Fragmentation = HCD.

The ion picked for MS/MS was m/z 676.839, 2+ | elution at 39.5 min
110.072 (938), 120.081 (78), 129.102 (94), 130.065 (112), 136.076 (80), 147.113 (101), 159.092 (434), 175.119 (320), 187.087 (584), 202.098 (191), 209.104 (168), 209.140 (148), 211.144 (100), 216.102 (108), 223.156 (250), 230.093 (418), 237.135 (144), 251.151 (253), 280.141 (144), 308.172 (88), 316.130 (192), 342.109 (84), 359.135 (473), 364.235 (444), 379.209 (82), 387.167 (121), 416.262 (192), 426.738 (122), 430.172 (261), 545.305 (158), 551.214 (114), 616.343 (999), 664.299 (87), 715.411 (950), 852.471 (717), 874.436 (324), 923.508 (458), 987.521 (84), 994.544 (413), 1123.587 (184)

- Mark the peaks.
  immonium H (110.07) | immonium W (159.09) | y1 (175.12) | a1 (202.10) | internal AH (209.10) | internal HV-CO (209.14) | b1 (230.09) | internal HV (237.14) | internal AAH (280.14) | internal AHV (308.17) | b2 (359.14) | internal AAHV (379.21) | y3 (416.26) | y7++ (426.74) | b3 (430.17) | y4 (545.31) | y5 (616.34) | y6 (715.41) | y7 (852.47) | y8 (923.51) | y9 (994.54) | y10 (1123.59)

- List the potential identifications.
  [+43.0058]-WEAAHVAEQLR (99%)

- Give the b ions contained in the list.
  b1, b2 and b3.

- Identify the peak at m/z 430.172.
  The peak at m/z 430.172 is b3: the first 3 residues (WEA), charge 1+.